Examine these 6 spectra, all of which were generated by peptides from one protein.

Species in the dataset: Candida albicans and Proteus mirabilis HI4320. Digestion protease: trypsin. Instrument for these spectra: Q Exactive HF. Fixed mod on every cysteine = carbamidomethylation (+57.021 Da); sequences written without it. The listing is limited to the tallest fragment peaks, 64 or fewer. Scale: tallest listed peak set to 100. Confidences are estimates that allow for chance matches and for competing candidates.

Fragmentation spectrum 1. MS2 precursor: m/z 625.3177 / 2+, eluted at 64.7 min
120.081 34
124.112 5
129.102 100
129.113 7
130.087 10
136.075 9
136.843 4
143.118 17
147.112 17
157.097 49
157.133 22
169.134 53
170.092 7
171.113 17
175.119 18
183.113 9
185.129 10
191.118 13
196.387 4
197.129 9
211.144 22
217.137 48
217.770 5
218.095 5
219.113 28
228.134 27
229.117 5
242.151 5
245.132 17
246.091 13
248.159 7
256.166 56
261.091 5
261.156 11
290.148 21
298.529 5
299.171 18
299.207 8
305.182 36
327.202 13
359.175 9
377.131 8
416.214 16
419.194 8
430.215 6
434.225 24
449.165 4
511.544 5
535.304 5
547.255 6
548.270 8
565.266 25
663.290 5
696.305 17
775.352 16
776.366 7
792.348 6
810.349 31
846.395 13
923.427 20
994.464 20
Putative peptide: GVVAINMMEGTK
Estimated confidence: 99%
Fragment assignments:
a2: 129.102
y1-NH3: 130.087
internal-VA-CO: 143.118
y1: 147.112
b2: 157.097
internal-AI-CO: 157.133
internal-VA: 171.113
internal-AI: 185.129
internal-NM-CO: 218.095
internal-IN: 228.134
internal-NM: 246.091
y2: 248.159
b3: 256.166
internal-ME: 261.091
internal-AIN: 299.171
a4: 299.207
y3: 305.182
b4: 327.202
internal-INM: 359.175
internal-NMM: 377.131
y4-H2O: 416.214
internal-AINM: 430.215
y4: 434.225
y5-H2O: 547.255
y5: 565.266
y6: 696.305
y7: 810.349
y8: 923.427
y9: 994.464

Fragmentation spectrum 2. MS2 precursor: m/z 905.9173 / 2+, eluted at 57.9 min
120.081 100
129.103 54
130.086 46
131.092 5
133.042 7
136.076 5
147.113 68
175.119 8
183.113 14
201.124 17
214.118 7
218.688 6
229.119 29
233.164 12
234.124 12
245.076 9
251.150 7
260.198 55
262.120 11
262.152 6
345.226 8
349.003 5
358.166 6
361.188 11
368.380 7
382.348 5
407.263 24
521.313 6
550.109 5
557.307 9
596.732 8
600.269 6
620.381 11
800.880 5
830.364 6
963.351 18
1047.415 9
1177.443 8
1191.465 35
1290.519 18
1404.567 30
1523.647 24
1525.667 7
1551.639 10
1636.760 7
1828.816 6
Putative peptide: LDEGCTERDDVNFLK
Estimated confidence: 99%
Fragment assignments:
imm. F: 120.081
y1-H2O: 129.103
y1-NH3: 130.086
y1-NH3 isotope: 131.092
imm. C(cam): 133.042
y1: 147.113
a2: 201.124
internal-VN: 214.118
b2: 229.119
internal-NF-CO: 234.124
internal-DE: 245.076
y2: 260.198
internal-NF: 262.120
b3: 358.166
internal-VNF: 361.188
y3: 407.263
y4: 521.313
y5: 620.381
b10: 1191.465
b11: 1290.519
b12: 1404.567
a13: 1523.647
b13: 1551.639

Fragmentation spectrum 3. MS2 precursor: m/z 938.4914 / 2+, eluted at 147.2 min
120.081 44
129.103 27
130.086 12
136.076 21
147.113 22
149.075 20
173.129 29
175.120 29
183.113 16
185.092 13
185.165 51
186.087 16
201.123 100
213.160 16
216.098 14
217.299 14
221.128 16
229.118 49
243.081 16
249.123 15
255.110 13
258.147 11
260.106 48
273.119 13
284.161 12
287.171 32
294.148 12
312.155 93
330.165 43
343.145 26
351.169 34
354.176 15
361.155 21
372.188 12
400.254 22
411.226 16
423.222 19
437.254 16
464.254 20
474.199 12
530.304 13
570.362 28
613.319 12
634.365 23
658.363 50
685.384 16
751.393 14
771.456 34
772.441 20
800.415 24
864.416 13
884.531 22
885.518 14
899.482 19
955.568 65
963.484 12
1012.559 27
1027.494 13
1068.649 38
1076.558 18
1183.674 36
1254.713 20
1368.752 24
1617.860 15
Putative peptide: MQTFNADIAIIGAGGAGLR
Estimated confidence: 99%
Fragment assignments:
imm. F: 120.081
y1: 175.120
internal-GAG: 186.087
b2-NH3: 243.081
b2: 260.106
b3-H2O: 343.145
b3: 361.155
y6: 530.304
y8: 658.363
y9: 771.456
y17-NH3 2+: 800.415
y10: 884.531
y11: 955.568
y12: 1068.649
y13: 1183.674
y14: 1254.713
y15: 1368.752

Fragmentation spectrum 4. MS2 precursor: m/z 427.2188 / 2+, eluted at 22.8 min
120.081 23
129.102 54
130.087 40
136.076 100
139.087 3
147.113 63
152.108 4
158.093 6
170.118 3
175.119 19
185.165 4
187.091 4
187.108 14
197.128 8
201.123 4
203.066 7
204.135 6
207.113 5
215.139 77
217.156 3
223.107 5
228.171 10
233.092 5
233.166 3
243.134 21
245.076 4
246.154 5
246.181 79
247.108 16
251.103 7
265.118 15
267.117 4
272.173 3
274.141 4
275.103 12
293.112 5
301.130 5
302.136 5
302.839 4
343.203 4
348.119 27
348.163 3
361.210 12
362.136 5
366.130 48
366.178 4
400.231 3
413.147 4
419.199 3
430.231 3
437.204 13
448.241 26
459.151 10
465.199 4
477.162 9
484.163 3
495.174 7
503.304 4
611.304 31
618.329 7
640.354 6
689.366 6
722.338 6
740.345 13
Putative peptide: LEYSDVK
Estimated confidence: 99%
Fragment assignments:
y1-H2O: 129.102
y1-NH3: 130.087
imm. Y: 136.076
y1: 147.113
internal-SD: 203.066
a2: 215.139
internal-YS-CO: 223.107
y2-H2O: 228.171
internal-YS-H2O: 233.092
b2: 243.134
y2: 246.181
internal-YS: 251.103
internal-EY-CO: 265.118
internal-EY-H2O: 275.103
internal-EY: 293.112
internal-SDV: 302.136
internal-YSD-H2O: 348.119
y3: 361.210
internal-YSD: 366.130
y4-H2O: 430.231
y4: 448.241
internal-YSDV: 465.199
internal-EYSD: 495.174
y5: 611.304
y6-H2O: 722.338
y6: 740.345

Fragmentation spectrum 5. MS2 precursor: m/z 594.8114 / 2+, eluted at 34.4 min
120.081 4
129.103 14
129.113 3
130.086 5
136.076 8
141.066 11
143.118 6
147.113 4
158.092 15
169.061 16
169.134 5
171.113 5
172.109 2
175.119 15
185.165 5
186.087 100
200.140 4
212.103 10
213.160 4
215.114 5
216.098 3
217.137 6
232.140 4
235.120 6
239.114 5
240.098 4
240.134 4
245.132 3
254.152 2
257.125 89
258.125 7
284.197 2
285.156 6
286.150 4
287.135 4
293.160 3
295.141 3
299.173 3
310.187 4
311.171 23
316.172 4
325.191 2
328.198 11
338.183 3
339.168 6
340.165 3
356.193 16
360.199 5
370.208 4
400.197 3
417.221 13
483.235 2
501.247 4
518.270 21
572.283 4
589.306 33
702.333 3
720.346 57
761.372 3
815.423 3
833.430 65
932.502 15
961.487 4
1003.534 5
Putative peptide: ANAVIMATGGAGR
Estimated confidence: 99%
Fragment assignments:
imm. R: 129.113
internal-AV-CO: 143.118
a2: 158.092
b2-NH3: 169.061
internal-AV: 171.113
y1: 175.119
internal-VI-CO: 185.165
b2: 186.087
internal-VI: 213.160
y2-NH3: 215.114
internal-TGG: 216.098
internal-IM-CO: 217.137
y2: 232.140
b3-H2O: 239.114
b3-NH3: 240.098
internal-IM: 245.132
b3: 257.125
internal-AVI: 284.197
internal-NAV: 285.156
y3-NH3: 286.150
internal-ATGG: 287.135
internal-IMA: 316.172
a4: 328.198
b4-H2O: 338.183
b4-NH3: 339.168
b4: 356.193
y4: 360.199
y5-NH3: 400.197
y5: 417.221
y6-NH3: 501.247
y6: 518.270
y7-NH3: 572.283
y7: 589.306
y8-H2O: 702.333
y8: 720.346
y9-H2O: 815.423
y9: 833.430
y10: 932.502
y11: 1003.534

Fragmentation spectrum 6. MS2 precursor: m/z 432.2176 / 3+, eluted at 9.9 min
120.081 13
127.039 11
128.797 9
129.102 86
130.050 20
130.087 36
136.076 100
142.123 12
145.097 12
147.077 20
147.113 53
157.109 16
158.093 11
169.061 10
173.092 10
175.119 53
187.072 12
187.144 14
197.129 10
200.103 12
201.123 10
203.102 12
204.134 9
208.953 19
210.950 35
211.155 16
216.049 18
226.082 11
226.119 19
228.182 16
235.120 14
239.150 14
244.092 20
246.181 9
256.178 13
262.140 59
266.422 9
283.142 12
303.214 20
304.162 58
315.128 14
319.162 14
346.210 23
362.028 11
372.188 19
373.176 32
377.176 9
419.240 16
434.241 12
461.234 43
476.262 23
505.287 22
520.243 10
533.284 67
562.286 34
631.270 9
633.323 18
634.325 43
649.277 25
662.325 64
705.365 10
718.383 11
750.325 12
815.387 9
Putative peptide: RVYGGEATAQDK
Estimated confidence: 99%
Fragment assignments:
b2-NH3 2+: 120.081
y1-H2O: 129.102
y1-NH3: 130.087
imm. Y: 136.076
internal-AT-CO: 145.097
y1: 147.113
internal-GE-H2O: 169.061
internal-AT: 173.092
internal-GE: 187.072
internal-AQ: 200.103
a2: 228.182
b2-NH3: 239.150
internal-QD: 244.092
b2: 256.178
y2: 262.140
internal-AQD: 315.128
y3-H2O: 372.188
y3-NH3: 373.176
b3: 419.240
y4: 461.234
b4: 476.262
a5: 505.287
y10 2+: 520.243
b5: 533.284
y5: 562.286
y6: 633.323
b6: 662.325

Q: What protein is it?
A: Fumarate reductase flavoprotein subunit (frdA, B4EWY7, Proteus mirabilis).

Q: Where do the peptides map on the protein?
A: MQTFNADIAIIGAGGAGLR (1-19), GVVAINMMEGTK (170-181), ANAVIMATGGAGR (186-198), LDEGCTERDDVNFLK (536-550), LEYSDVK (564-570), RVYGGEATAQDK (579-590).

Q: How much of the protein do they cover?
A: The peptides include 78 of the 598 residues of the protein (13%).